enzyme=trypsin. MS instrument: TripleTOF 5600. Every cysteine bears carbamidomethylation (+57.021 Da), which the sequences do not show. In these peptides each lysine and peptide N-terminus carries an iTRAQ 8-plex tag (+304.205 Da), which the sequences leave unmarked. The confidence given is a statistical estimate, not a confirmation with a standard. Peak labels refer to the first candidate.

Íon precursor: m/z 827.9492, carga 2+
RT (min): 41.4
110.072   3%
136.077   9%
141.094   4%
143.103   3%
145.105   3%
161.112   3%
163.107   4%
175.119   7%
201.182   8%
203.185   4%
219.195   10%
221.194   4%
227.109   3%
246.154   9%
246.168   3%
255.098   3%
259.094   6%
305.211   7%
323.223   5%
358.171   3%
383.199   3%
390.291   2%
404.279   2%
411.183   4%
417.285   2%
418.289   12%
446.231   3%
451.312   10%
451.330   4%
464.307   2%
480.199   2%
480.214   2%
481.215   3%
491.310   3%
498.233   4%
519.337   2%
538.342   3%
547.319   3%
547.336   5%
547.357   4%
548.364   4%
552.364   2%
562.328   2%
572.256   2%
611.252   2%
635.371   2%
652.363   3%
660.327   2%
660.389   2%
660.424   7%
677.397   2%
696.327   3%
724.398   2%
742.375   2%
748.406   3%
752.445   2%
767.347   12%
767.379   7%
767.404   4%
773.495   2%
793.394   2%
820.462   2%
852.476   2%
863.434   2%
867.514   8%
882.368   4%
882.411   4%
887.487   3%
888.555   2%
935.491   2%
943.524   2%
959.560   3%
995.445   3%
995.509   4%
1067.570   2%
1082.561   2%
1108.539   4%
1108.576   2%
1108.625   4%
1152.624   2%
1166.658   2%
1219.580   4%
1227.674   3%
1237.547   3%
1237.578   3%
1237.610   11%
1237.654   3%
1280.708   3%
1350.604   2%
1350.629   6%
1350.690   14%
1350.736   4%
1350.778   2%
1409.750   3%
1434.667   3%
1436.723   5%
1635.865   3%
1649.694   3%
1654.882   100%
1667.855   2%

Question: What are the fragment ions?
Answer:
175.119 → y1 +R
246.154 → y2 +A
446.231 → y4 +AE
696.327 → y6 +YS
767.379 → y7 +A
882.411 → y8 +D
1108.576 → y10 +LI
1237.610 → y11 +E
418.289 → b1 +L
547.336 → b2 +E
660.424 → b3 +L
773.495 → b4 +I
959.560 → b6 +DA
1280.708 → b9 +YSA
1409.750 → b10 +E
358.171 → y3-NH3
1219.580 → y11-H2O
519.337 → a2
136.077 → immonium Y
305.211 → tag ion

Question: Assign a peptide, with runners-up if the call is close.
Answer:
1) LELIDAYSAEAR (confidence 99%)